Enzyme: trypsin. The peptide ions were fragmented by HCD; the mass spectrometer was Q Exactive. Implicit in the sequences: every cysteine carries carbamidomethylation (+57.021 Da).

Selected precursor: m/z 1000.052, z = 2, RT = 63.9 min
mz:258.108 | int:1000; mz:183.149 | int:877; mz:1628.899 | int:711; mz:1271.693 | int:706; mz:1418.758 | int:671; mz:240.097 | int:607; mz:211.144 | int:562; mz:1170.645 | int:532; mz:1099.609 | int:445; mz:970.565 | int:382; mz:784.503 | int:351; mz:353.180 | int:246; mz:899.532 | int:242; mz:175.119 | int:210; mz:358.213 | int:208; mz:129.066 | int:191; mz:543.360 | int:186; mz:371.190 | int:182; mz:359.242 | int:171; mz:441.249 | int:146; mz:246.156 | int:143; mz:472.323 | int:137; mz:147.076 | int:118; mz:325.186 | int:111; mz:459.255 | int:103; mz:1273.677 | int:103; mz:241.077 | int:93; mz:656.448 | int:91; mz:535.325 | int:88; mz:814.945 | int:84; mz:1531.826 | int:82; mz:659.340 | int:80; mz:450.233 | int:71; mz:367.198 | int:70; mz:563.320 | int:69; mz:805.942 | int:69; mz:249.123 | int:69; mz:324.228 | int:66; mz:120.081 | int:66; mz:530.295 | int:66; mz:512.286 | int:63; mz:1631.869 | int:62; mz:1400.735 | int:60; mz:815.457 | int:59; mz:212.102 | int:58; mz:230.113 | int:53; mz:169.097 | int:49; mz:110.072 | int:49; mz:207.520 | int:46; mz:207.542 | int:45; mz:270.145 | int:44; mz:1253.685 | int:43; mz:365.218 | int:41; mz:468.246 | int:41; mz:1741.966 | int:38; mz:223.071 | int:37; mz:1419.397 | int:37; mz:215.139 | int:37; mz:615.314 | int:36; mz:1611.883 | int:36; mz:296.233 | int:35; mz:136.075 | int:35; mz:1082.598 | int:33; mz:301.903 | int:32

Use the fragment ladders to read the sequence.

Given a precursor m/z of 1000.052 and a charge of 2+, the neutral mass equals 1998.089 Da.

y series, read from the C-terminus, starting from water plus a proton (19.018):
y1 175.119: +156.101 = R
y2 246.156: +71.037 = A
y3 359.242: +113.086 = L/I
y4 472.323: +113.081 = L/I
y5 543.360: +71.037 = A
y6 656.448: +113.088 = L/I
y7 784.503: +128.055 = Q
y8 899.532: +115.029 = D
y9 970.565: +71.033 = A
y10 1099.609: +129.044 = E
y11 1170.645: +71.036 = A
y12 1271.693: +101.048 = T
y13 1418.758: +147.065 = F
y15 1628.899: +210.141 = a gap consistent with L/I + P
y16 1741.966: +113.067 = L/I
End of the y ladder to MH+: 257.13 = a gap consistent with A + W, or E + K, or R + T

Beginning at a proton (1.007), read the b ions from the N-terminus:
b2 258.108: +257.101 = a gap consistent with A + W, or C(+57.02) + P, or E + Q
b3 371.190: +113.082 = L/I
b4 468.246: +97.056 = P

From b 468.246, y 1418.758 and the neutral mass: 113.10 = L/I

So far the sequence reads (257.101 Da)LPLFTAEADQLALLAR, with masses in place of the unread parts. Each L may be isoleucine.

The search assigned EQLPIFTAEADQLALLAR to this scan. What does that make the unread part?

- EQ: calculated 257.101, observed 257.101
Calculated mass 1998.079 Da; observed 1998.089 Da.

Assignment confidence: almost certain
Fragment assignments:
120.081 → imm(F)
175.119 → y1
183.149 → LP-CO internal
211.144 → LP internal
230.113 → a2
240.097 → b2-H2O
246.156 → y2
249.123 → FT internal
258.108 → b2
324.228 → LPI internal
353.180 → b3-H2O
358.213 → PIF internal
359.242 → y3
371.190 → b3
450.233 → b4-H2O
468.246 → b4
472.323 → y4
530.295 → PIFTA internal
543.360 → y5
563.320 → b5-H2O
656.448 → y6
659.340 → PIFTAE internal
784.503 → y7
805.942 → y15-H2O++
814.945 → y15++
899.532 → y8
970.565 → y9
1099.609 → y10
1170.645 → y11
1253.685 → y12-H2O
1271.693 → y12
1418.758 → y13
1611.883 → y15-NH3
1628.899 → y15
1741.966 → y16